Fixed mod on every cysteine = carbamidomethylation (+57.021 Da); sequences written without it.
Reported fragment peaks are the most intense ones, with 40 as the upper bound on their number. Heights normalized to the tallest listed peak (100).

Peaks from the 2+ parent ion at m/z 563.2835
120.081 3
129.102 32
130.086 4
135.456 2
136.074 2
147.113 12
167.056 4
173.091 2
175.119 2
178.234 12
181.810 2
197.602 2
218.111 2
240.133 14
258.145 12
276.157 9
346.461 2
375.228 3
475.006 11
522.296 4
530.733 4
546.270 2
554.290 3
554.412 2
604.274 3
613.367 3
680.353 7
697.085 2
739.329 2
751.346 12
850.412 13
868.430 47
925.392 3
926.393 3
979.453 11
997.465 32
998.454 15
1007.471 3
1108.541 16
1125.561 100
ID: KEGMSAFVEK - near certain, 99%
Mods: none
Precursor error: -1.0 ppm
Intensity explained: 76%
Protein match: Probable enoyl-CoA hydratase, mitochondrial (LOC113492184, A0A7E5VAL7)
Position in protein: 277-286
Protein's organism: Trichoplusia ni
Order not fixed by the main ion series: G3-M4, S5-A6
Peak identities: 147.11: y1, 276.16: y2, 375.23: y3, 522.30: y4, 680.35: y6, 868.43: y8, 997.47: y9, 258.15: b2, 604.27: b6, 751.35: b7, 850.41: b8, 979.45: b9, 129.10: y1-H2O, 130.09: y1-NH3, 240.13: b2-H2O, 1125.56: prec, 120.08: F immonium

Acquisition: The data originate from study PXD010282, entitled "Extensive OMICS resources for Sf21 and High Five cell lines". The study covers Spodoptera frugiperda and Trichoplusia ni. Conditions of this sample: strain: High Five; material: cells; extract: tryptic peptides, high pH reversed-phase prefractionated; method: MaxQuant Andromeda peak list, HCD FTMS. Peptides were produced with trypsin as the protease. Note that fragments of known charge are reported as if singly charged.